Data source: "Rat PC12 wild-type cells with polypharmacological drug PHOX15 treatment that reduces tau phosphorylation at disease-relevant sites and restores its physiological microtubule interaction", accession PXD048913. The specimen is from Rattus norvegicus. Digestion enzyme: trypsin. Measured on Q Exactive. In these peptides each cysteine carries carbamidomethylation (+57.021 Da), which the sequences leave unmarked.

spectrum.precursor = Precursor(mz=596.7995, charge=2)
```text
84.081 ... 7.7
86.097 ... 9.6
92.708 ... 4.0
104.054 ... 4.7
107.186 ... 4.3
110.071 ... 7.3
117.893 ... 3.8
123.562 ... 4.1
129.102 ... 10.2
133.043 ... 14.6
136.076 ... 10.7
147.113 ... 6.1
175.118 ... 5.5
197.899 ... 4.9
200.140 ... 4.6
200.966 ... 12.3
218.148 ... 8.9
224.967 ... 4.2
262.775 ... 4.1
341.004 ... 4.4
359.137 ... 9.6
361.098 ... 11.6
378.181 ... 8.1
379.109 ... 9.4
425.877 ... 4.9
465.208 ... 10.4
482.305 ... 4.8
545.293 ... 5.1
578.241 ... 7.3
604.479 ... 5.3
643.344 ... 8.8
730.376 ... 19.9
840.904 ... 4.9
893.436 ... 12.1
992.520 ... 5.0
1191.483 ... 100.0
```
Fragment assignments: 175.118 [y1], 643.344 [y6], 730.376 [y7], 893.436 [y8], 136.076 [immonium Y]
Best hit: EAVYSGVQSPR (confidence 99%)
Mods: none | Theoretical neutral mass: 1191.5884 Da | Matched intensity: 16% | Protein: Zinc finger CCCH-type antiviral protein 1 (Zc3hav1, Q8K3Y6) | Organism: Rattus norvegicus | Measured neutral mass: 1191.584 Da